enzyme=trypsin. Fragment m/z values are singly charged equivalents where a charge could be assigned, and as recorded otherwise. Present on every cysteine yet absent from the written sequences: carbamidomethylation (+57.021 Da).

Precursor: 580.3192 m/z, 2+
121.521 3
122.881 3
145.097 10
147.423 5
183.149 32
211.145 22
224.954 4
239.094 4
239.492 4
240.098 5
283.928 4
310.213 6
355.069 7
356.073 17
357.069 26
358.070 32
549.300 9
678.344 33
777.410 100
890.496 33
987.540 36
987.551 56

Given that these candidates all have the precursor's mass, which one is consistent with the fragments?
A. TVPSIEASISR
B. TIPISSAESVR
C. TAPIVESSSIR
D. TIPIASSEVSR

Choice C (TAPIVESSSIR). b and y ions matched: 0 for A, 0 for B, 5 for C and 0 for D.

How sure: very high, 99%
Assignments:
m/z 145.10: a(2)
m/z 183.15: internal PI-CO
m/z 211.15: internal PI
m/z 310.21: internal PIV
m/z 549.30: y(5)
m/z 678.34: y(6)
m/z 777.41: y(7)
m/z 890.50: y(8)
m/z 987.55: y(9)